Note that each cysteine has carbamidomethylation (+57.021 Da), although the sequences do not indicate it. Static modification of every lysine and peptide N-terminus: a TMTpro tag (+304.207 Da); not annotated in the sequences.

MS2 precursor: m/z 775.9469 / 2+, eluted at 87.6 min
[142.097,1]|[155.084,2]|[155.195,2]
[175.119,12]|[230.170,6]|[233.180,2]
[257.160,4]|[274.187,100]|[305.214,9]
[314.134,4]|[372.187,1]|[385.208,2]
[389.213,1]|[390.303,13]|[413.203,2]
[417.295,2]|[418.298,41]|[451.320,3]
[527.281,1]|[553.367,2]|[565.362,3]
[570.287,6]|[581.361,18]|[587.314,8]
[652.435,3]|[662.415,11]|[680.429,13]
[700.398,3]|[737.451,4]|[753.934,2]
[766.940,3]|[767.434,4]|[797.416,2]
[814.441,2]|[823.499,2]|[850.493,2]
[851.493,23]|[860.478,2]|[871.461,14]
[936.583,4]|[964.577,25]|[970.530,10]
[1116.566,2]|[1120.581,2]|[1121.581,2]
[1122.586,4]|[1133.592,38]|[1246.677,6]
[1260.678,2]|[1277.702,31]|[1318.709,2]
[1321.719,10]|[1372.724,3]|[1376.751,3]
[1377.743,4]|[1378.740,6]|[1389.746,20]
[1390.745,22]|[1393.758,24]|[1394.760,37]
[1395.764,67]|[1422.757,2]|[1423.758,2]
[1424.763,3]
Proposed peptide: IYVGNLPTDVR, confident, 99%
Share of listed intensity explained: 63%; From protein: Serine/arginine-rich splicing factor 9 (SRSF9, Q13242); Residues: 16-26; Measured neutral mass: 1549.879 Da
Matched peaks:
[142.097,1] unknown|[155.084,2] unknown|[155.195,2] unknown
[175.119,12] y1|[230.170,6] unknown|[233.180,2] unknown
[257.160,4] y2-NH3|[274.187,100] y2|[305.214,9] whole tag
[314.134,4] internal PTD|[372.187,1] y3-NH3|[385.208,2] unknown
[389.213,1] y3|[390.303,13] a1|[413.203,2] internal PTDV
[417.295,2] unknown|[418.298,41] b1|[451.320,3] unknown
[527.281,1] unknown|[553.367,2] a2|[565.362,3] unknown
[570.287,6] y5-NH3|[581.361,18] b2|[587.314,8] y5
[652.435,3] a3|[662.415,11] b3-H2O|[680.429,13] b3
[700.398,3] y6|[737.451,4] b4|[753.934,2] unknown
[766.940,3] precursor-H2O^2|[767.434,4] precursor-NH3^2|[797.416,2] y7-NH3
[814.441,2] y7|[823.499,2] a5|[850.493,2] unknown
[851.493,23] b5|[860.478,2] unknown|[871.461,14] y8
[936.583,4] a6|[964.577,25] b6|[970.530,10] y9
[1116.566,2] y10-NH3|[1120.581,2] unknown|[1121.581,2] unknown
[1122.586,4] unknown|[1133.592,38] y10|[1246.677,6] unknown
[1260.678,2] b9-NH3|[1277.702,31] b9|[1318.709,2] unknown
[1321.719,10] unknown|[1372.724,3] unknown|[1376.751,3] unknown
[1377.743,4] unknown|[1378.740,6] unknown|[1389.746,20] unknown
[1390.745,22] unknown|[1393.758,24] unknown|[1394.760,37] unknown
[1395.764,67] unknown|[1422.757,2] unknown|[1423.758,2] unknown
[1424.763,3] unknown

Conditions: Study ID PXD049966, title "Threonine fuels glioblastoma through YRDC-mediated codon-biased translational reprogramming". Source species: Homo sapiens. Enzyme used for proteolysis: trypsin. Acquisition: HCD on Orbitrap Fusion Lumos.